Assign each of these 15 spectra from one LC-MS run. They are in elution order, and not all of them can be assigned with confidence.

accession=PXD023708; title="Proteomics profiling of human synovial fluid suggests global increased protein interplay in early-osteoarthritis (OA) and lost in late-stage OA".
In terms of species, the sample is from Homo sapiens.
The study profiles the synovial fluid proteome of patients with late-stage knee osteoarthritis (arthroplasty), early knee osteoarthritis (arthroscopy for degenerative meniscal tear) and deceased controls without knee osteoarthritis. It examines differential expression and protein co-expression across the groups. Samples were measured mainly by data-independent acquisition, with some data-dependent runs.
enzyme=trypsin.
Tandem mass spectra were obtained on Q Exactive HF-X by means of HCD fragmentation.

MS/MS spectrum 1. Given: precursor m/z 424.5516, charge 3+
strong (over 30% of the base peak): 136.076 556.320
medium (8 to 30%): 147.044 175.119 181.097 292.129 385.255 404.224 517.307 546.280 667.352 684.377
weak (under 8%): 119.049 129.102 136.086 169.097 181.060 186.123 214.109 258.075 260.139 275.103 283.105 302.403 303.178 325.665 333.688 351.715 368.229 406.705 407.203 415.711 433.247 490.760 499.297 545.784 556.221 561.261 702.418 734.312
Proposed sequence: YQDYK[+57.0215]ITQR (prob. 90%)
Explained intensity: 48%
Residues whose order the peaks leave open: Y1-Q2
Peak labels: [(136.076, "Imm-Y"), (175.119, "y1"), (275.103, "b2-NH3"), (292.129, "b2"), (303.178, "y2"), (351.715, "y5 2+"), (404.224, "y3"), (433.247, "y6 2+"), (490.760, "y7 2+"), (499.297, "y4-H2O"), (517.307, "y4"), (545.784, "y8-H2O 2+"), (546.280, "y8-NH3 2+"), (702.418, "y5")]

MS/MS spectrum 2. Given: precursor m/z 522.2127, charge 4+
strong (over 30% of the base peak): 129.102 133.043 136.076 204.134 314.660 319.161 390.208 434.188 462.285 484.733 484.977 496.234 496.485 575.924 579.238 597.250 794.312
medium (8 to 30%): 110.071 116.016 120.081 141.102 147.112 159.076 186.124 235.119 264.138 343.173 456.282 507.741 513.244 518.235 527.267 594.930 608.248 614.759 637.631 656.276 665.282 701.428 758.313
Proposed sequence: GEFK[+57.0215]C[+57.0215]DPHEATC[+57.0215]YDDGK (prob. 40%) or [+57.0215]-GEFKC[+57.0215]DPHEATC[+57.0215]YDDGK (prob. 25%)
Peak labels (best match): [(110.071, "Imm-H"), (120.081, "Imm-F"), (129.102, "y1-H2O"), (133.043, "Imm-C(cam)"), (136.076, "Imm-Y"), (147.112, "y1"), (159.076, "a2"), (186.124, "y2-H2O"), (204.134, "y2"), (235.119, "internal-PH"), (319.161, "y3"), (434.188, "y4"), (579.238, "b9 2+"), (597.250, "y5"), (608.248, "internal-FK[+57.0215]C[+57.0215]D"), (614.759, "b10 2+"), (656.276, "b11-H2O 2+"), (665.282, "b11 2+"), (794.312, "b6")]

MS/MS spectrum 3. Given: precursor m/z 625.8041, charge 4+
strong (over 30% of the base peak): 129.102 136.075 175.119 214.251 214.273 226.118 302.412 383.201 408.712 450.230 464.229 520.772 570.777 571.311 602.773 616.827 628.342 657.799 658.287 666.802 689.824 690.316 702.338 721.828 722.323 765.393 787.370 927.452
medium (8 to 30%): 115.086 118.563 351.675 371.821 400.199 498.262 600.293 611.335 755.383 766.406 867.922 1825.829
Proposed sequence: KPK[+57.0215]MC[+57.0215]PQLQQYEM[+15.9949]HGPEGLR (prob. 65%)
Peak labels: [(136.075, "Imm-Y"), (175.119, "y1"), (226.118, "internal-PQ"), (351.675, "b5 2+"), (383.201, "y7 2+"), (400.199, "b6 2+"), (464.229, "b7 2+"), (520.772, "b8 2+"), (570.777, "y10-CH4SO 2+"), (571.311, "y5"), (600.293, "y15 3+"), (602.773, "y10 2+"), (628.342, "y6"), (657.799, "y11-H2O 2+"), (658.287, "y11-NH3 2+"), (666.802, "y11 2+"), (702.338, "b5"), (721.828, "y12-H2O 2+"), (722.323, "y12-NH3 2+"), (765.393, "y7"), (787.370, "y13 2+"), (927.452, "b7")]

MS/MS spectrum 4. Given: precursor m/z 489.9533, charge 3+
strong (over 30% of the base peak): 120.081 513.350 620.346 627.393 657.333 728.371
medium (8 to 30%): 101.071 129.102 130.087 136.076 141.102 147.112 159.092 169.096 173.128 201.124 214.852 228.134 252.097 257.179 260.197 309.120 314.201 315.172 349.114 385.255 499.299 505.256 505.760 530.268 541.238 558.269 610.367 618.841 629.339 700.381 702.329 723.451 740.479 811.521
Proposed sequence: K[+57.0215]GEWVALNPLRK (prob. 50%) or KGE[+57.0215]WVALNPLRK (prob. 15%) or [+57.0215]-KGEWVALNPLRK (prob. 5%)
Peak labels (best match): [(129.102, "y1-H2O"), (130.087, "y1-NH3"), (147.112, "y1"), (159.092, "Imm-W"), (228.134, "internal-LN"), (257.179, "y4 2+"), (314.201, "y5 2+"), (513.350, "y4"), (530.268, "a4"), (541.238, "b4-NH3"), (558.269, "b4"), (610.367, "y5-NH3"), (627.393, "y5"), (629.339, "a5"), (657.333, "b5"), (700.381, "a6"), (723.451, "y6-NH3"), (728.371, "b6"), (740.479, "y6"), (811.521, "y7")]

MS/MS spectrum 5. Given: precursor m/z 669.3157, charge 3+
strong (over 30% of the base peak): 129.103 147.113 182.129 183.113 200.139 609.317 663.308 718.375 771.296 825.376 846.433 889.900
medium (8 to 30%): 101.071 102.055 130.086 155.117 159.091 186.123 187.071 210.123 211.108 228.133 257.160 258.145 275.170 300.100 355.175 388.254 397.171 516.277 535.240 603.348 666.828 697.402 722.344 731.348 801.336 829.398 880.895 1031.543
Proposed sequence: QVEGMEDWK[+57.0215]QDSQLQK (prob. 90%)
Explained intensity: 77%
Residues whose order the peaks leave open: Q1-V2, G4-M5, S12-Q13
Peak labels: [(101.071, "a1"), (102.055, "Imm-E"), (129.103, "y1-H2O"), (130.086, "y1-NH3"), (147.113, "y1"), (159.091, "Imm-W"), (187.071, "internal-EG"), (200.139, "a2"), (210.123, "b2-H2O"), (211.108, "b2-NH3"), (228.133, "b2"), (257.160, "y2-H2O"), (258.145, "y2-NH3"), (275.170, "y2"), (388.254, "y3"), (397.171, "b4-NH3"), (516.277, "y8 2+"), (603.348, "y5"), (609.317, "y9 2+"), (663.308, "p-H2O 3+"), (666.828, "y10 2+"), (718.375, "y6"), (722.344, "y11-H2O 2+"), (731.348, "y11 2+"), (771.296, "b7-H2O"), (825.376, "y13 2+"), (829.398, "y7-NH3"), (846.433, "y7"), (880.895, "y14-H2O 2+"), (889.900, "y14 2+"), (1031.543, "y8")]

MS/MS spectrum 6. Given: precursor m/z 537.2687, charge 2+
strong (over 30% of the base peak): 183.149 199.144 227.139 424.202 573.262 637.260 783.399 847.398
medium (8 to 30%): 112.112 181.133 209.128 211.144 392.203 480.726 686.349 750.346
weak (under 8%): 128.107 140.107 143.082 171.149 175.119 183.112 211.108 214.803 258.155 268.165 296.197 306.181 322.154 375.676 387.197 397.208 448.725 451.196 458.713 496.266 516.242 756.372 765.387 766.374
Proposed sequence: [+26.0157]-LSPLGEEM[+15.9949]R (prob. 70%)
Peak labels: [(112.112, "a1"), (140.107, "b1"), (175.119, "y1"), (183.149, "internal-PL-CO"), (199.144, "a2"), (209.128, "b2-H2O"), (211.144, "internal-PL"), (227.139, "b2"), (258.155, "y2-CH4SO"), (268.165, "internal-PLG"), (296.197, "a3"), (306.181, "b3-H2O"), (322.154, "y2"), (375.676, "y6 2+"), (387.197, "y3-CH4SO"), (392.203, "y7-CH4SO 2+"), (397.208, "internal-PLGE"), (424.202, "y7 2+"), (451.196, "y3"), (458.713, "y8-H2O 2+"), (516.242, "y4-CH4SO"), (573.262, "y5-CH4SO"), (637.260, "y5"), (686.349, "y6-CH4SO"), (750.346, "y6"), (783.399, "y7-CH4SO"), (847.398, "y7")]

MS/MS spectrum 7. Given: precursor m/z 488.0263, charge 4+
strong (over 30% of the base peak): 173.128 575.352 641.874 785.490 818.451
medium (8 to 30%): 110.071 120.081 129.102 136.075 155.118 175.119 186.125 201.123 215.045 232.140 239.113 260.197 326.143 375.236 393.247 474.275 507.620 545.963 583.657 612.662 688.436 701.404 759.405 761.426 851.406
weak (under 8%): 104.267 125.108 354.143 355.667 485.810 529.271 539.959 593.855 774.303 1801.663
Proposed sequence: LSINTHPSQK[+58.0055]PLSITVR (prob. 70%)
Peak labels: [(110.071, "Imm-H"), (173.128, "a2"), (175.119, "y1"), (201.123, "b2"), (239.113, "internal-TH"), (375.236, "y3"), (393.247, "y7 2+"), (474.275, "y12 3+"), (545.963, "y14 3+"), (575.352, "y5"), (583.657, "y15 3+"), (593.855, "y10 2+"), (612.662, "y16 3+"), (688.436, "y6"), (761.426, "y13 2+"), (785.490, "y7"), (818.451, "y14 2+")]

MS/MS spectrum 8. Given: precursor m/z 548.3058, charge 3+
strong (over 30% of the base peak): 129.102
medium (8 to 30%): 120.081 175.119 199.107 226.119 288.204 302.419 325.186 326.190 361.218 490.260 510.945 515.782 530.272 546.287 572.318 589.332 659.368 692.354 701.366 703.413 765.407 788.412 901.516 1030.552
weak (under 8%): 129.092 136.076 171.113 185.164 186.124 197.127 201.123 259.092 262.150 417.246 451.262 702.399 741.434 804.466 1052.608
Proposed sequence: LKEEIGK[+57.0215]ELEELR (prob. 75%)
Peak labels: [(175.119, "y1"), (288.204, "y2"), (417.246, "y3"), (515.782, "y8 2+"), (546.287, "y4"), (572.318, "y9 2+"), (659.368, "y5"), (692.354, "y11-H2O 2+"), (701.366, "y11 2+"), (765.407, "y12 2+"), (788.412, "y6"), (1030.552, "y8")]

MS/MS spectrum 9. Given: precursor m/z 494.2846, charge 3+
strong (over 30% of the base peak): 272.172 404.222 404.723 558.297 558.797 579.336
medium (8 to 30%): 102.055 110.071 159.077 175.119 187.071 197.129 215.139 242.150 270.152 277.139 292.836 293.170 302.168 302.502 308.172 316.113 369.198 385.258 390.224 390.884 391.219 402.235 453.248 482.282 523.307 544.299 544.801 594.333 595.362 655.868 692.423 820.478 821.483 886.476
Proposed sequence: GLLRPDYALLGHR (prob. 90%)
Explained intensity: 12%
Residues whose order the peaks leave open: G1-L2, L3-A8, G11-H12
Peak labels: [(110.071, "Imm-H"), (175.119, "y1"), (369.198, "y3"), (482.282, "y4"), (595.362, "y5"), (655.868, "y11 2+"), (886.476, "b8")]

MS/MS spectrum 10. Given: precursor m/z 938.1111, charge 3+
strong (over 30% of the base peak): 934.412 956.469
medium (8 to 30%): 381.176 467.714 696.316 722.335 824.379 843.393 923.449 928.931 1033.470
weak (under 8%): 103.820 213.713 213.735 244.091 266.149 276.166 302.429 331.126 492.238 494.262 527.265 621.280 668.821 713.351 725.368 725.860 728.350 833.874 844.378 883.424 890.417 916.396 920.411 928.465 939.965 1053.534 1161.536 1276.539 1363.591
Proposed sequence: EGVQK[+57.0215]EDIPPADLSDQVPDTESETR (prob. 25%) or [+57.0215]-EGVQKEDIPPADLSDQVPDTESETR (prob. 25%) or E[+57.0215]GVQKEDIPPADLSDQVPDTESETR (prob. 20%)
Peak labels (best match): [(244.091, "internal-DQ"), (266.149, "internal-PPA"), (276.166, "y2"), (331.126, "internal-SDQ"), (381.176, "internal-PPAD"), (467.714, "y8 2+"), (492.238, "y4"), (494.262, "internal-PPADL"), (527.265, "b9 2+"), (621.280, "y5"), (668.821, "b12 2+"), (722.335, "y6"), (725.368, "b13 2+"), (728.350, "b6"), (843.393, "b7"), (890.417, "b16 2+"), (916.396, "y8-H2O"), (920.411, "y17-NH3 2+"), (928.931, "y17 2+"), (934.412, "y8"), (939.965, "b17 2+"), (956.469, "b8"), (1033.470, "y9"), (1053.534, "b9"), (1161.536, "y10"), (1363.591, "y12")]

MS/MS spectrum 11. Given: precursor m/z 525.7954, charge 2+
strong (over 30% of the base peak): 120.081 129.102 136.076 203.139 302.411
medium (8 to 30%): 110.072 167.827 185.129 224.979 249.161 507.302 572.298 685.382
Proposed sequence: LATTGQLYLA (prob. 90%)
Explained intensity: 47%
Residues whose order the peaks leave open: L1-A2, T3-Q6, L9-A10
Peak labels: [(136.076, "Imm-Y"), (185.129, "b2"), (203.139, "y2"), (572.298, "b6"), (685.382, "b7")]

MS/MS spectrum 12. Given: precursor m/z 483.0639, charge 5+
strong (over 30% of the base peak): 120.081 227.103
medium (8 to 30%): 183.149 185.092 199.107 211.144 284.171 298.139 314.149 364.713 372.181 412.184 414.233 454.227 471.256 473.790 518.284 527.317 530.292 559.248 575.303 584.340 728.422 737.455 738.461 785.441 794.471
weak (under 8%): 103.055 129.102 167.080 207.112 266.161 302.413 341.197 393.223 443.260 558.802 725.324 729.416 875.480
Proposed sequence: K[+57.0215]GEVLPLPEANFPSFPLPHHK (prob. 40%) or KGE[+57.0215]VLPLPEANFPSFPLPHHK (prob. 15%) or [+57.0215]-KGEVLPLPEANFPSFPLPHHK (prob. 15%)
Peak labels (best match): [(120.081, "Imm-F"), (129.102, "y1-H2O"), (167.080, "internal-PS-H2O"), (183.149, "internal-LP-CO"), (185.092, "internal-PS"), (199.107, "internal-PE-CO"), (211.144, "internal-LP"), (227.103, "internal-PE"), (266.161, "y2-H2O"), (284.171, "y2"), (298.139, "internal-PEA"), (341.197, "b6 2+"), (364.713, "y6 2+"), (372.181, "b3"), (412.184, "internal-PEAN"), (443.260, "a4"), (454.227, "b4-NH3"), (471.256, "b4"), (518.284, "y4"), (530.292, "y9 2+"), (559.248, "internal-PEANF"), (584.340, "b5"), (728.422, "y6"), (794.471, "b7"), (875.480, "y7")]

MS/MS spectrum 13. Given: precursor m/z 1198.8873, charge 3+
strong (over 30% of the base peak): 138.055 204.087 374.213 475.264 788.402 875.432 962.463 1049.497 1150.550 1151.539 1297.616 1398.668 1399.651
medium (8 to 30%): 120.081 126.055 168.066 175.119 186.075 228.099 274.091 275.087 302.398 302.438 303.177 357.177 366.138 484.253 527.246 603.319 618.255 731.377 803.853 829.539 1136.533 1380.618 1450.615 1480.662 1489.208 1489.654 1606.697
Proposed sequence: ADIGC[+57.0215]TPGSGK[+57.0215]DYAGVFSDAGLTFTSSSGQQTAQR (prob. 60%) or ADIGC[+57.0215]TPGSGKD[+57.0215]YAGVFSDAGLTFTSSSGQQTAQR (prob. 5%)
Peak labels (best match): [(120.081, "Imm-F"), (175.119, "y1"), (303.177, "y2"), (357.177, "b4"), (374.213, "y3"), (475.264, "y4"), (484.253, "internal-PGSGK[+57.0215]"), (603.319, "y5"), (618.255, "b6"), (731.377, "y6"), (788.402, "y7"), (803.853, "b16 2+"), (875.432, "y8"), (962.463, "y9"), (1049.497, "y10"), (1150.550, "y11"), (1297.616, "y12"), (1398.668, "y13"), (1450.615, "b14"), (1480.662, "y29-NH3 2+"), (1489.208, "y29 2+"), (1489.654, "b15-H2O"), (1606.697, "b16")]

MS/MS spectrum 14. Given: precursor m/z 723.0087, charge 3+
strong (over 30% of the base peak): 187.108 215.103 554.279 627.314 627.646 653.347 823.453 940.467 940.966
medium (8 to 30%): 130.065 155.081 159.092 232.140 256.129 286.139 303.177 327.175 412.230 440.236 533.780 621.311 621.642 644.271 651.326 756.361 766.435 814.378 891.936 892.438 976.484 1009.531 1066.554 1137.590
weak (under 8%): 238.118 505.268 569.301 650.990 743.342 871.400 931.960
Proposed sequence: C[+57.0215]SDC[+57.0215]GKAFTTKSGLNVHQR selected as M+1 (prob. 75%)
Peak labels: [(303.177, "y2"), (327.175, "y5 2+"), (412.230, "y7 2+"), (440.236, "y3"), (653.347, "y5"), (766.435, "y6"), (823.453, "y7")]

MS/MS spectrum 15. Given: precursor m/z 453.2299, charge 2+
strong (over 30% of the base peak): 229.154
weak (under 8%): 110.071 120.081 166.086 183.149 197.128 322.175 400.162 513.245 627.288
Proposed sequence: DFHINLF (prob. 95%)
Explained intensity: 15%
Residues whose order the peaks leave open: D1-H3
Peak labels: [(110.071, "Imm-H"), (120.081, "Imm-F"), (166.086, "y1"), (400.162, "b3"), (513.245, "b4"), (627.288, "b5")]